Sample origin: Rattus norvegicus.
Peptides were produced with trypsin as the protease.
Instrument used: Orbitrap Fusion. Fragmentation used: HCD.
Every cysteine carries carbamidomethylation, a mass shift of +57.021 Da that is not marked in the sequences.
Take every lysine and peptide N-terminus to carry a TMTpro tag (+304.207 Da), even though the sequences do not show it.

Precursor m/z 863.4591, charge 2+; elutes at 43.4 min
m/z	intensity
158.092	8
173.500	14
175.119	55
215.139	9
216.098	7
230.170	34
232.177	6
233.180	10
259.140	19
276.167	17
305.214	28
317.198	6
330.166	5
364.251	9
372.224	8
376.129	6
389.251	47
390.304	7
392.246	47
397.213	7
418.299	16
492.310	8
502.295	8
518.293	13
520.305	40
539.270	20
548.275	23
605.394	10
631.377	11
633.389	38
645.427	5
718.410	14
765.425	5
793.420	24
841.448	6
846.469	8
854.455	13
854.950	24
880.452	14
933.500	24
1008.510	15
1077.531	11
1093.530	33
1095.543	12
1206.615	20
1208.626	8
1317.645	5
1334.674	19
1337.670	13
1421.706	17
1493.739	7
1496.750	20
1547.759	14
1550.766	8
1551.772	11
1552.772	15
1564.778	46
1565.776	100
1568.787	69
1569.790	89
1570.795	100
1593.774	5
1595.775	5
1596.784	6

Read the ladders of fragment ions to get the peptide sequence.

Given a precursor m/z of 863.4591 and a charge of 2+, the neutral mass equals 1724.904 Da.

y-ion series, C-terminus onward, starting at 19.018 (water plus a proton):
y1 175.119: +156.101 = R
y2 276.167: +101.048 = T
y3 389.251: +113.084 = L/I
y4 518.293: +129.042 = E
y5 631.377: +113.084 = L/I
y6 718.410: +87.033 = S
y7 846.469: +128.059 = Q
y8 933.500: +87.031 = S
y9 1093.530: +160.030 = C(+57.02)
y10 1206.615: +113.085 = L/I
y11 1334.674: +128.059 = Q
How far from the last y ion to MH+? 391.24 = S with the terminal +304.21

The b ions, taken from the N-terminus, build up from a proton (1.007):
b1 392.246: +391.239 = S with the terminal +304.21
b2 520.305: +128.059 = Q
b3 633.389: +113.084 = L/I
b4 793.420: +160.031 = C(+57.02)
b5 880.452: +87.032 = S
b6 1008.510: +128.058 = Q
b7 1095.543: +87.033 = S
b8 1208.626: +113.083 = L/I
b9 1337.670: +129.044 = E
Final b -> MH+ less water: 370.23 = a gap that this step does not resolve

The peptide that matches is SQLCSQSLEITR, with a calculated mass of 1724.905 Da. The ladders do not distinguish L from I.

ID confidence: 99%
Matched peaks: 158.092 (y1-NH3), 175.119 (y1), 215.139 (internal IT), 216.098 (internal SQ), 259.140 (y2-NH3), 276.167 (y2), 305.214 (cleaved tag), 330.166 (internal SLE), 364.251 (a1), 372.224 (y3-NH3), 376.129 (internal CSQ), 389.251 (y3), 392.246 (b1), 492.310 (a2), 502.295 (b2-H2O), 518.293 (y4), 520.305 (b2), 605.394 (a3), 631.377 (y5), 633.389 (b3), 718.410 (y6), 765.425 (a4), 793.420 (b4), 846.469 (y7), 854.455 (prec-H2O 2+), 854.950 (prec-NH3 2+), 880.452 (b5), 933.500 (y8), 1008.510 (b6), 1077.531 (b7-H2O), 1093.530 (y9), 1095.543 (b7), 1206.615 (y10), 1208.626 (b8), 1317.645 (y11-NH3), 1334.674 (y11), 1337.670 (b9)